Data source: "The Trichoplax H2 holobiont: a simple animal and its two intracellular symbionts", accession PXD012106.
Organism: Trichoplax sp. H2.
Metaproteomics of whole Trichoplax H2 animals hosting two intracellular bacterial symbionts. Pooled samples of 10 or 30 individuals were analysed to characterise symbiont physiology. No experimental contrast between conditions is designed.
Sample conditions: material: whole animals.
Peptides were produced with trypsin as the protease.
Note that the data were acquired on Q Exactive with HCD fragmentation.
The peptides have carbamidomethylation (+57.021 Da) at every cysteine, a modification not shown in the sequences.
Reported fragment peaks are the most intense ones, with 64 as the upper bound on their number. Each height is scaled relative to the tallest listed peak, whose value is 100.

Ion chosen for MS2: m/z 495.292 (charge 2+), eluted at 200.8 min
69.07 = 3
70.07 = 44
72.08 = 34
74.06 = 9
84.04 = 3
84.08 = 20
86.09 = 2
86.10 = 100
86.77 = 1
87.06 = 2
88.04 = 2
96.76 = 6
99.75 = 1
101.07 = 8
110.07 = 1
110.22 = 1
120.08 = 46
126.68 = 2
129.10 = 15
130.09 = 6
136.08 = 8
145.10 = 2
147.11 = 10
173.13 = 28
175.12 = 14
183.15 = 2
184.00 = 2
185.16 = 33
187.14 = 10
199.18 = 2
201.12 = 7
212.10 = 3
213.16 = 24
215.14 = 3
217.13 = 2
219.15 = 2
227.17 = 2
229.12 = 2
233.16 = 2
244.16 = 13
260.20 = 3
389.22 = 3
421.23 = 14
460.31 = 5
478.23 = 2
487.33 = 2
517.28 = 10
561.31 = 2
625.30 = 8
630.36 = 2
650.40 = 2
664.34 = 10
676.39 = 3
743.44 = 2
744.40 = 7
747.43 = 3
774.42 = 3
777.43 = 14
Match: VLLFQVDR - 0.98
Molecular formula: C46H76N12O12 | Bond coverage: 5 of 7 | Stretches of unproven order: V1-L2, V6-D7
Marked peaks: imm V = 72.08, imm Q-NH3 = 84.04, imm L/I = 86.10, imm D = 88.04, imm Q = 101.07, imm F = 120.08, y1 = 175.12, a2 = 185.16, int. LL-CO = 199.18, b2 = 213.16, int. LL = 227.17, y3 = 389.22, y4 = 517.28, y5 = 664.34, y6 = 777.43
Further peaks fit a co-eluting peptide: KYDAFIASESLIK (3+, m/z 495.60): y1 = 147.11, y2 = 260.20, b4 = 478.23, b5 = 625.30, y6 = 676.39, y7 = 747.43